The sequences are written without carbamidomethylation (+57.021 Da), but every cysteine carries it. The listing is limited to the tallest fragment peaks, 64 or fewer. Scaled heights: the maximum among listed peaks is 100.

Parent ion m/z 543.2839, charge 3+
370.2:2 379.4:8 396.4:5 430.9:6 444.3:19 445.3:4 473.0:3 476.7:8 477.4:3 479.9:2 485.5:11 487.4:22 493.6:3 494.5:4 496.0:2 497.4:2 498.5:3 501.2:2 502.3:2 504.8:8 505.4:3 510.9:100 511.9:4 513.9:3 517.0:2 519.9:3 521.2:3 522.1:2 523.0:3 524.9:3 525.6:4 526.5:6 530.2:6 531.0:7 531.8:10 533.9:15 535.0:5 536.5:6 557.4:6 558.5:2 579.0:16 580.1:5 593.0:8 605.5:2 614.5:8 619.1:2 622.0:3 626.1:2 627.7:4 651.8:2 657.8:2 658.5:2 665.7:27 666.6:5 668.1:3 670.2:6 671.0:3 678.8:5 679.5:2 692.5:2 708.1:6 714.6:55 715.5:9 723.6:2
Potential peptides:
* AEAERPHS[Phospho]LIGVIR: 99%
Molecular formula: C67H115N22O23P
Calculated monoisotopic mass: 1626.8243 Da
Precursor mass error: +3.4 ppm
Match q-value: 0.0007
Protein: Endosomal transmembrane epsin interactor 1 (Entrep1, Q4FZH1)
Location: 434-447
Neutral mass: 1626.830 Da
Stretches of unproven order: A1-E2, A3-I10, G11-I13
Peak labels:
444.3  y4+
445.3  y4+ 13C
485.5  b13+++
487.4  b9-H3PO4++ or y9-H3PO4++
510.9  parent-H3PO4+++
593.0  b10++
665.7  y12-H3PO4++
714.6  y12++

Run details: Organism(s): Mus musculus. Sample conditions: material: heart; extract: phosphopeptide enrichment (Fe-IMAC); method: LTQ Orbitrap Velos, CID ion trap MS/MS. Peptides were produced with trypsin as the protease. Peptides were fragmented with CID. Low-resolution MS/MS; allow 0.5 m/z on fragment masses.